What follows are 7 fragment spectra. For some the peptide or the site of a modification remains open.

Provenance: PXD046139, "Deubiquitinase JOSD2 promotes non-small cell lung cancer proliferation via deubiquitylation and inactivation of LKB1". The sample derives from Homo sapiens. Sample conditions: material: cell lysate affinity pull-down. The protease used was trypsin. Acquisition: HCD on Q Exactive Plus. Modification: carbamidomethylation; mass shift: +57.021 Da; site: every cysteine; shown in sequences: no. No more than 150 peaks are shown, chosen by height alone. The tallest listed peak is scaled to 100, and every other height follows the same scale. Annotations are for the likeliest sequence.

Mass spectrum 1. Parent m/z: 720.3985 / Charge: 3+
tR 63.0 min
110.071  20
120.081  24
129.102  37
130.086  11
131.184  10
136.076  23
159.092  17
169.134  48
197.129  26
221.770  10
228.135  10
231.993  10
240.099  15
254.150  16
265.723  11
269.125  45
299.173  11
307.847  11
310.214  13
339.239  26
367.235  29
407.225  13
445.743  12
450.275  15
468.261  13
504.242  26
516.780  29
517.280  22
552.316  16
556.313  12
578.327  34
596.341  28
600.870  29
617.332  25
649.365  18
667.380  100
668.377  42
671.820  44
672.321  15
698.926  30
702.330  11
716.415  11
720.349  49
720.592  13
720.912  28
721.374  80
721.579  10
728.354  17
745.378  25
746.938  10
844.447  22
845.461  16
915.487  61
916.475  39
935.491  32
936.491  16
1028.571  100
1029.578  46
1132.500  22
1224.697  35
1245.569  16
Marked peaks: 504.242 y4, 617.332 y5 +I, 745.378 y6 +Q, 844.447 y7 +V, 915.487 y8 +A, 1028.571 y9 +L, 1224.697 y11 +PV, 197.129 b2 +(+26.02)-LG, 254.150 b3 +G, 367.235 b4 +L, 596.341 b6 +TQ, 667.380 b7 +A, 935.491 b10 +PGN, 129.102 y1-H2O, 130.086 y1-NH3, 728.354 y6-NH3, 450.275 b5-H2O, 578.327 b6-H2O, 649.365 b7-H2O, 169.134 a2, 339.239 a4, 228.135 int(VQ), 269.125 int(PGN), 299.173 int(AVQ), 310.214 int(PVL), 668.377 b7 M+1, 936.491 b10 M+1, 1029.578 y9 M+1
Assignment: (+26.02)-LGGLTQAPGNPVLAVQINQDK (prob. 85%)
Modifications: an acetaldehyde adduct on the N-terminus
Monoisotopic mass: 2158.1746 Da
Backbone bonds with an ion: 12 of 20
From protein: Splicing factor U2AF 65 kDa subunit (U2AF2, P26368)
Protein positions: 175-195
Species: Homo sapiens
Observed mass: 2158.174 Da
Order not fixed by the main ion series: L1-G2, T5-Q6, P8-N10, P11-V12, N18-K21

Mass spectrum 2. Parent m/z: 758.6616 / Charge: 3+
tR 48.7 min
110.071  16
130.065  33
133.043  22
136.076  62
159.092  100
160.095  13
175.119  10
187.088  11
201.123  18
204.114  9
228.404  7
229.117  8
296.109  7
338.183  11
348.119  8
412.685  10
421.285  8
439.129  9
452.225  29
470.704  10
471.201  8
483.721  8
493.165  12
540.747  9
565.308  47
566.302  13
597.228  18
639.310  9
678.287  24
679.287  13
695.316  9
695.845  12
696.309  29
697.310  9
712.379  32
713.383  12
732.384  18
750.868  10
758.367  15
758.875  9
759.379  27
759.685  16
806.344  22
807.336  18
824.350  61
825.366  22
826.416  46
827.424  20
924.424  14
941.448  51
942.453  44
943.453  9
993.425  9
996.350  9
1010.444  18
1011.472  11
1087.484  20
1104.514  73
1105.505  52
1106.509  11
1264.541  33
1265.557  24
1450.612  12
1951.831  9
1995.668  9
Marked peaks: 175.119 y1 +R, 338.183 y2 +Y, 452.225 y3 +N, 565.308 y4 +I, 712.379 y5 +F, 826.416 y6 +N, 941.448 y7 +D, 1104.514 y8 +Y, 1264.541 y9 +C, 1450.612 y10 +W, 597.228 b5, 824.350 b7 +VQ, 412.685 b7++, 1010.444 b8 +W, 924.424 y7-NH3, 1087.484 y8-NH3, 493.165 b4-NH3, 678.287 b6-H2O, 806.344 b7-H2O, 807.336 b7-NH3, 439.129 int(CYD), 110.071 imm. H, 133.043 imm. C(cam), 136.076 imm. Y, 159.092 imm. W, 160.095 imm. W M+1, 679.287 b6-H2O M+1, 713.383 y5 M+1, 827.424 y6 M+1, 942.453 y7 M+1, 943.453 y7 M+2
Assignment: QN(+0.98)HESVQWCYDNFINYR (prob. 85%); else Q(+0.98)NHESVQWCYDNFINYR (prob. 10%)
Modifications: deamidation on N2
Monoisotopic mass: 2272.9596 Da
Backbone bonds with an ion: 11 of 16
From protein: ATP-dependent RNA helicase DHX15 (DHX15, O43143)
Protein positions: 636-652
Species: Homo sapiens
Observed mass: 2272.963 Da
Order not fixed by the main ion series: Q1-S5, V6-Q7

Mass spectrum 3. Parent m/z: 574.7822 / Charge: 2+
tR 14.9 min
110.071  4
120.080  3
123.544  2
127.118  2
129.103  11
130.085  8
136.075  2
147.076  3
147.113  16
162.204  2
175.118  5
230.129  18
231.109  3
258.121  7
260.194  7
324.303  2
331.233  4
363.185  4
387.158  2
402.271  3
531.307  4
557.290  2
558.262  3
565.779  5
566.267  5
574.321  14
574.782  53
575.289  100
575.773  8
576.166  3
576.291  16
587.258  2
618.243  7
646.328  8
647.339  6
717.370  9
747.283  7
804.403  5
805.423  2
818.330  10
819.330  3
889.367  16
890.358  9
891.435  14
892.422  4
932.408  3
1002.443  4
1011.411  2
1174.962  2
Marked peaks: no ion series assigned
Assignment: unassigned
Observed mass: 1147.550 Da

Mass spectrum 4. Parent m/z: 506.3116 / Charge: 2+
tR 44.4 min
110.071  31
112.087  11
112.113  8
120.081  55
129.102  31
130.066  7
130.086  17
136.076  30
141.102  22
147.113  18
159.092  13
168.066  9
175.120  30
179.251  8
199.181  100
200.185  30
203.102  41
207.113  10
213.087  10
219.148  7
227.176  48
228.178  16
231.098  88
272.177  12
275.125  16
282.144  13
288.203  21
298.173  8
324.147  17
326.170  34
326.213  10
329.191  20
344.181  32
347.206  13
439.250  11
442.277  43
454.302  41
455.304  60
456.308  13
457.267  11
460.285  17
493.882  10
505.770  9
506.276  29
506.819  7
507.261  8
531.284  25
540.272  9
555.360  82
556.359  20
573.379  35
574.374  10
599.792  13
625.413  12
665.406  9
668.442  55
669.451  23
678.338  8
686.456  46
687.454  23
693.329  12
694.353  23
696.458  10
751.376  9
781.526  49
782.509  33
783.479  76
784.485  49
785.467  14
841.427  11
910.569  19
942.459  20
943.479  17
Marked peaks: no ion series assigned
Assignment: no confident match
Observed mass: 1010.609 Da

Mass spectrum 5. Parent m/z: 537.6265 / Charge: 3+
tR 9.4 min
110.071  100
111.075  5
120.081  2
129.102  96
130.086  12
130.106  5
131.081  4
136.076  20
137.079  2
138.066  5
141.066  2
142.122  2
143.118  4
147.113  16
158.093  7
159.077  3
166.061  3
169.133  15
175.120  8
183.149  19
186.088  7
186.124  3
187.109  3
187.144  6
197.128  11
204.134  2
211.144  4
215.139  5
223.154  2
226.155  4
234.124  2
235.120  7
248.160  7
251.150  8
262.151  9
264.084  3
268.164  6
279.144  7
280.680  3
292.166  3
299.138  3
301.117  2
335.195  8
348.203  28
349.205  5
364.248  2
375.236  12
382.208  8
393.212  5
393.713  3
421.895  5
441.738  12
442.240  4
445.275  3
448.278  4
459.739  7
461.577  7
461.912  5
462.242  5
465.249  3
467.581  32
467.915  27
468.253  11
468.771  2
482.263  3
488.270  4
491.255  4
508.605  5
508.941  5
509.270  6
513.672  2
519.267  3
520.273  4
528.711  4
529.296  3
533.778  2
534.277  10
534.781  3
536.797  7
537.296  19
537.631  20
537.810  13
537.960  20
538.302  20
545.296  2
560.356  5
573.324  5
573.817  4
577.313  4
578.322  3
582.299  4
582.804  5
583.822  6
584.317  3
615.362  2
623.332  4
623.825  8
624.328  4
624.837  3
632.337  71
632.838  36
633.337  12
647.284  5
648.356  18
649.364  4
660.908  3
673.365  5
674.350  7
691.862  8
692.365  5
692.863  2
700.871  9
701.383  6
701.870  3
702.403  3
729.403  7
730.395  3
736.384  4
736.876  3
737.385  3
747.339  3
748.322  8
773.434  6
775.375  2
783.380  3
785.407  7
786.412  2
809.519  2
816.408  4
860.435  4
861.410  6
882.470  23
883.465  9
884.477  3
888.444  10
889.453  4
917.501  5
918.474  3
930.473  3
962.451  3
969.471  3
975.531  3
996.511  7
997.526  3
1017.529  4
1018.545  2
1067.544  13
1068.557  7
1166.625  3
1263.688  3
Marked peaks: 147.113 y1 +K, 248.160 y2 +T, 335.195 y3 +S, 448.278 y4 +I, 577.313 y5 +E, 648.356 y6 +A, 785.407 y7 +H, 393.212 y7++, 882.470 y8 +P, 441.738 y8++, 996.511 y9 +N, 1067.544 y10 +A, 534.277 y10++, 1166.625 y11 +V, 1263.688 y12 +P, 632.337 y12++, 421.895 y12+++, 700.871 y13++ +H, 467.581 y13+++, 211.144 b2 +PL, 348.203 b3 +H, 615.362 b6 +PVA, 729.403 b7 +N, 482.263 b9++ +PH, 582.299 b11++ +AE, 129.102 y1-H2O, 130.086 y1-NH3, 623.332 y12-H2O++, 623.825 y12-NH3++, 691.862 y13-H2O++, 1017.529 b10-NH3, 509.270 b10-NH3++, 673.365 b13-H2O++, 183.149 a2, 158.093 int(AN-CO), 169.133 int(PV-CO), 186.088 int(AN), 197.128 int(PV), 223.154 int(LH-CO), 235.120 int(HP), 251.150 int(LH), 268.164 int(PVA), 382.208 int(PVAN), 110.071 imm. H, 111.075 imm. H M+1, 130.106 y1-H2O M+1, 349.205 b3 M+1, 393.713 y7++ M+1, 442.240 y8++ M+1, 467.915 y13+++ M+1, 468.253 y13+++ M+2, 534.781 y10++ M+1, 578.322 y5 M+1, 582.804 b11++ M+1, 624.328 y12-NH3++ M+1, 632.838 y12++ M+1, 633.337 y12++ M+2, 649.364 y6 M+1, 692.365 y13-H2O++ M+1, 692.863 y13-H2O++ M+2, 786.412 y7 M+1
Assignment: PLHPVANPHAEISTK (prob. 99%)
Modifications: none
Monoisotopic mass: 1609.8576 Da
Backbone bonds with an ion: 13 of 14
From protein: Cell growth-regulating nucleolar protein (LYAR, Q9NX58)
Protein positions: 154-168
Species: Homo sapiens
Observed mass: 1609.858 Da
Order not fixed by the main ion series: P1-L2

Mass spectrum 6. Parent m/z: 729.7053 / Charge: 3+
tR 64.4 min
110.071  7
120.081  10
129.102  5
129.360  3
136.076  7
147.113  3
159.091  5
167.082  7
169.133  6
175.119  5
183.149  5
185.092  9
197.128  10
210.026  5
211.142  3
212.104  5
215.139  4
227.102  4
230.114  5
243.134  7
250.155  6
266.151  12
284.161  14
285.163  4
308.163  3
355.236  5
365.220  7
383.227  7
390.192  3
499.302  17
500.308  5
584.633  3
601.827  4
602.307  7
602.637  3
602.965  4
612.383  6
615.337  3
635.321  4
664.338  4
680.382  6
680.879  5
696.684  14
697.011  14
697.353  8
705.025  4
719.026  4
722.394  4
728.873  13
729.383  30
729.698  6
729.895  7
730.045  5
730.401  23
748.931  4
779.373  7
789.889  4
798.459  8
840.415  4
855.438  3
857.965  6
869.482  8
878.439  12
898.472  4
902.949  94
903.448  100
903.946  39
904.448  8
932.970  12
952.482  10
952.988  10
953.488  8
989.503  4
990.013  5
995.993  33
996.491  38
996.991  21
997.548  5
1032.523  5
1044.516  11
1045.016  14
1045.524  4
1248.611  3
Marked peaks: 175.119 y1 +R, 499.302 y5, 250.155 y5++, 612.383 y6 +L, 798.459 y7 +W, 869.482 y8 +A, 997.548 y9 +Q, 789.889 y14++, 902.949 y16++ +PE, 635.321 y17+++ +V, 995.993 y18++ +S, 1044.516 y19++ +P, 696.684 y19+++, 197.128 b2 +VP, 284.161 b3 +S, 383.227 b4 +V, 952.482 b9, 266.151 b3-H2O, 365.220 b4-H2O, 169.133 a2, 355.236 a4, 167.082 int(PS-H2O), 183.149 int(LP-CO), 185.092 int(PS), 211.142 int(LP), 215.139 int(LT), 227.102 int(PE), 243.134 int(EL), 159.091 imm. W, 285.163 b3 M+1, 500.308 y5 M+1, 903.448 y16++ M+1, 903.946 y16++ M+2, 904.448 y16++ M+3, 953.488 b9 M+1, 996.491 y18++ M+1, 996.991 y18++ M+2, 1045.016 y19++ M+1, 1045.524 y19++ M+2
Assignment: VPSVPETELTDQAWLPAGVR + a sodium ion in place of a proton (+21.982 Da) (site open) (prob. 90%)
From protein: Nucleolar protein 6 (NOL6, Q9H6R4)
Protein positions: 119-138
Species: Homo sapiens
Observed mass: 2186.094 Da

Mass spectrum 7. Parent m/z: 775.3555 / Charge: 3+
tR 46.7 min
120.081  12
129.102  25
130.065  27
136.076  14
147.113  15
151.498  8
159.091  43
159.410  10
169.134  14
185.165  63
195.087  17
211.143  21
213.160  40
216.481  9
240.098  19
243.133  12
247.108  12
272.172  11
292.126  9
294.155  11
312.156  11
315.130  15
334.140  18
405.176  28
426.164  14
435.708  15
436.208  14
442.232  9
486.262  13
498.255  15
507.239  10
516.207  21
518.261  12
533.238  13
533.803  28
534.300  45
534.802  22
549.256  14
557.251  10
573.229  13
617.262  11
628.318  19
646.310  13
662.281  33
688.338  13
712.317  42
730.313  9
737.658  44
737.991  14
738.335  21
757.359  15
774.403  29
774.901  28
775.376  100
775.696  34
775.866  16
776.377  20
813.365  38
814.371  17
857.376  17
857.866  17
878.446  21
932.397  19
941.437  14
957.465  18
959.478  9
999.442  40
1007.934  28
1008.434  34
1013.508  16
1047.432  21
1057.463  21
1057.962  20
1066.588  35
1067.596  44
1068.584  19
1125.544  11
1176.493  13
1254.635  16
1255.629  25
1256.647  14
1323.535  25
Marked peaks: 272.172 y2 +PR, 486.262 y4 +DV, 688.338 y6 +SD, 932.397 y8 +ED, 1047.432 y9 +D, 1323.535 y11 +FE, 662.281 y11++, 857.376 y14++ +FN(+0.98)K, 1007.934 y17++ +DSV, 1057.463 y18++ +V, 211.143 b2 +LP, 120.081 imm. F, 1008.434 y17++ M+1, 1057.962 y18++ M+1
Assignment: LPVDSVFN(+0.98)KFEDEDSDDVPR (prob. 85%)
Modifications: deamidation on N8
Monoisotopic mass: 2323.0492 Da
Backbone bonds with an ion: 9 of 19
From protein: RNA-binding protein 25 (RBM25, P49756)
Protein positions: 689-708
Species: Homo sapiens
Observed mass: 2323.045 Da
Order not fixed by the main ion series: L1-P2, D4-V6, F7-K9, F10-E11, E13-D14, S15-D16, D17-V18, P19-R20